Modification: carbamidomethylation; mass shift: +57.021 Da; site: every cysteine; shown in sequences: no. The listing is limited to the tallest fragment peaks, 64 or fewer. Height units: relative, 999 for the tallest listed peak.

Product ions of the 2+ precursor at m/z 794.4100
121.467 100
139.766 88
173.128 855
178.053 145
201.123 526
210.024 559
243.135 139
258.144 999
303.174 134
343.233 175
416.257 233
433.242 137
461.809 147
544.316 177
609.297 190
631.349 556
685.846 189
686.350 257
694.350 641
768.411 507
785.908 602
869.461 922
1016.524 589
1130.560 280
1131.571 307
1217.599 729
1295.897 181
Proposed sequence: SIGLSNFTHSQIQR
Confidence: 90%
Not ruled out: none in contention
PTMs: none; Calculated monoisotopic mass: 1586.8165 Da; Precursor mass error: -7.0 ppm; Bonds covered: 11 of 13; Species: Caenorhabditis elegans; Neutral mass: 1586.805 Da
Interpreted peaks: 173.128 a2 | 201.123 b2 | 258.144 b3 | 303.174 y2 | 416.257 y3 | 544.316 y4 | 609.297 y10^2 | 631.349 y5 | 685.846 y12-NH3^2 | 686.350 y12-NH3^2+i | 694.350 y12^2 | 768.411 y6 | 785.908 prec-NH3^2 | 869.461 y7 | 1016.524 y8 | 1130.560 y9 | 1131.571 y9+i | 1217.599 y10

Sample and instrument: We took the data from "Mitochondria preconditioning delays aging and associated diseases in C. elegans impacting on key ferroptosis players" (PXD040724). Sample organism: Caenorhabditis elegans. The study asks whether mild iron depletion, through frataxin silencing or the iron chelator bipyridine, protects C. elegans against hypoxia-, age- and proteotoxicity-induced neuromuscular decline, possibly by counteracting ferroptosis. Proteomics of worm lysates was used to examine the mechanism. Proteins were cut into peptides with trypsin. Run on Q Exactive.